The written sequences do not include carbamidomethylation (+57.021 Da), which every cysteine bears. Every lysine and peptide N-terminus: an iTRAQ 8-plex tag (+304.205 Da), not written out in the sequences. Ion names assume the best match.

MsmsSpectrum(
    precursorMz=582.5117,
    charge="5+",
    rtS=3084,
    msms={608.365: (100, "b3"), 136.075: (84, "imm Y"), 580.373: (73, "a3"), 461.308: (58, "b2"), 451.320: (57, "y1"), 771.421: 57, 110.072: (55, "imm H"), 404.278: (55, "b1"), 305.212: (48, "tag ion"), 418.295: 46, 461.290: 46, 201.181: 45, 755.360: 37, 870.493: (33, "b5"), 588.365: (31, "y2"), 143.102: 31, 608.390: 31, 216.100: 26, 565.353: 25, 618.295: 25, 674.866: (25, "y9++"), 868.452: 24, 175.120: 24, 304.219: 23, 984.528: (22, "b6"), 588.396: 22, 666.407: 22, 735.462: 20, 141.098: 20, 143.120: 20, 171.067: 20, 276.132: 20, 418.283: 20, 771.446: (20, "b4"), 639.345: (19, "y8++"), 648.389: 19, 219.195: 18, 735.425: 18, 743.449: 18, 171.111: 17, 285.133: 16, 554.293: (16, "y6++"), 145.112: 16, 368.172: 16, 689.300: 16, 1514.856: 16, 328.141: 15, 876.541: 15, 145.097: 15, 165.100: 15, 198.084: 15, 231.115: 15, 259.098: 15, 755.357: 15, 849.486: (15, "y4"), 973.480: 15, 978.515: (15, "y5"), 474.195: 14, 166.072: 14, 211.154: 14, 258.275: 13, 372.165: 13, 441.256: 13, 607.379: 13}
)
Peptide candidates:
* VGFYVNTFQSIAGLEENFHK (very strong, 99%)
Mass error: -5.5 ppm
Intensity explained: 42%
Cleavages seen: 13 of 19
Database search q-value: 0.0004
Species: Mus musculus
Order not fixed by the main ion series: T7-I11, G13-L14, N17-F18

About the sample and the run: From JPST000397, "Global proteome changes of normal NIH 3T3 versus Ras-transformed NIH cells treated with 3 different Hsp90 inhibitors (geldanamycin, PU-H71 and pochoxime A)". Species sampled: Mus musculus. Sample details: material: cultured fibroblast cells; time: 24 h treatment; medium: DMEM with 10% fetal bovine serum; mixed in run: normal NIH-3T3 and Ras-transformed NIH-3T3 cells treated with vehicle (DMSO), geldanamycin, PU-H71 or pochoxime A. Protein digestion was performed with trypsin. Acquired on TripleTOF 5600.